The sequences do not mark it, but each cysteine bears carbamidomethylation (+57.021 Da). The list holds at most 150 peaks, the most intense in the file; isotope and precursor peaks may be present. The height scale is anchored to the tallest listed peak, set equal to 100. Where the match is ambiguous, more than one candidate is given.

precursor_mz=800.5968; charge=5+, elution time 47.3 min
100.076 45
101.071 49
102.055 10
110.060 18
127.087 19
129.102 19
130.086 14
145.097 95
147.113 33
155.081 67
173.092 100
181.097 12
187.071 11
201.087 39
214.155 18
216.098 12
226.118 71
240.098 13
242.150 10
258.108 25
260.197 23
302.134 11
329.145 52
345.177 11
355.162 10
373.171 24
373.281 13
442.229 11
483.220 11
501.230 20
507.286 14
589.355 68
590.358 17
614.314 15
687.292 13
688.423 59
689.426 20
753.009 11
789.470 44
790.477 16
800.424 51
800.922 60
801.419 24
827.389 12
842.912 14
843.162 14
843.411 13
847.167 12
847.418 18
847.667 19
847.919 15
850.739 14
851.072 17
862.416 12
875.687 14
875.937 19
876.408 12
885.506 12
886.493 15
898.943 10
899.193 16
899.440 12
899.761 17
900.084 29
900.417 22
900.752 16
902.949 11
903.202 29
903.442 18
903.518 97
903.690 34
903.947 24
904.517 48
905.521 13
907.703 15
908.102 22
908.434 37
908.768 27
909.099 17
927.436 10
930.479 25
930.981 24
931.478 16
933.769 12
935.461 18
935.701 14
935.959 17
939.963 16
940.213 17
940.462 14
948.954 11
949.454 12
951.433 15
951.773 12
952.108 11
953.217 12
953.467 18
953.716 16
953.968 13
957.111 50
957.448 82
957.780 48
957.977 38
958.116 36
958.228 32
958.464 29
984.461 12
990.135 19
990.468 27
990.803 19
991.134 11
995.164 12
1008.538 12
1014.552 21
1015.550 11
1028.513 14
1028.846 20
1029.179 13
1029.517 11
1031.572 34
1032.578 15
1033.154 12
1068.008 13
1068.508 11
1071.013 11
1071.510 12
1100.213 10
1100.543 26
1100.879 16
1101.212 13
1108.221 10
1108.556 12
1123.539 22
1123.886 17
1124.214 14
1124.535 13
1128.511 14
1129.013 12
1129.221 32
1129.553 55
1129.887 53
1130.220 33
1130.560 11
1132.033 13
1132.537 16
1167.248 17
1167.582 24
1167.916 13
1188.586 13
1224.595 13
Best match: ATAEQISSQTGNKVHAIQCDVRDPDM(+15.99)VQNTVSELIK, probability 0.99
PTMs: oxidation on M26; Theoretical neutral mass: 3997.9473 Da; Mass error: +0.1 ppm; Intensity explained: 61%; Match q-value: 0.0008; Protein's organism: Homo sapiens; Neutral mass: 3997.948 Da; Stretches of unproven order: A1-T2, A3-E4, S8-Q9, T10-A16, C19-D20, V21-D25, S32-E33
Annotation: 173.092 b2, 903.518 y8, 145.097 a2, 957.448 b26^3 iso1, 226.118 b3-H2O, 589.355 y5, 155.081 b2-H2O, 688.423 y6, 1129.553 y30^3 iso1, 1129.887 y30^3 iso2, 329.145 int AEQ, 957.111 b26^3, 101.071 Imm-Q, 957.780 b26^3 iso2, 904.517 y8 iso1, 789.470 y7, 201.087 int AE, 908.434 b25^3 iso1, 958.116 b26^3 iso3, 1031.572 y9, 1130.220 y30^3 iso3, 147.113 y1, 1129.221 y30^3, 990.468 b27^3 iso1, 908.768 b25^3 iso2, 1100.543 y29^3 iso1, 258.108 int EQ, 930.479 y16^2, 373.171 b4, 930.981 y16^2 iso1, 260.197 y2, 908.102 b25^3, 1014.552 y9-NH3, 689.426 y6 iso1, 501.230 b5, 1028.846 y27^3 iso1, 129.102 y1-H2O, 990.135 b27^3, 990.803 b27^3 iso2, 214.155 int QI-CO, 590.358 y5 iso1, 909.099 b25^3 iso3, 1132.537 y19^2 iso1, 1100.879 y29^3 iso2, 931.478 y16^2 iso2, 790.477 y7 iso1, 614.314 b6, 1032.578 y9 iso1, 886.493 y8-NH3, 1028.513 y27^3, 130.086 y1-NH3, 507.286 y9-H2O^2, 1029.179 y27^3 iso2, 1132.033 y19^2, 240.098 int EQ-H2O, 1188.586 y20^2, 373.281 y3, 905.521 y8 iso2, 1101.212 y29^3 iso3, 1068.008 y18^2, 216.098 int SQ, 885.506 y8-H2O, 1029.517 y27^3 iso3, 991.134 b27^3 iso3, 1068.508 y18^2 iso1, 345.177 a4, 483.220 b5-H2O, 302.134 int TAE, 442.229 int AEQI, 1015.550 y9-NH3 iso1, 1100.213 y29^3, 102.055 Imm-E, 355.162 b4-H2O, 242.150 int QI

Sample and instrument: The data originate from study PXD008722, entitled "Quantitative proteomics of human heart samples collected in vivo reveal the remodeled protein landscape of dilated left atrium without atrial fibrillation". Sample organism: Homo sapiens. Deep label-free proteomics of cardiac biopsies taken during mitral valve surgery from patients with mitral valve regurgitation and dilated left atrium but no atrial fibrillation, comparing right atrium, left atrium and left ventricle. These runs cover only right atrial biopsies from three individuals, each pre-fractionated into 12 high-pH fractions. Conditions of this sample: material: right atrium biopsy; clinical group: mitral valve regurgitation; fraction: 6. The digesting enzyme was trypsin. The instrument was Q Exactive, and the fragmentation method was HCD.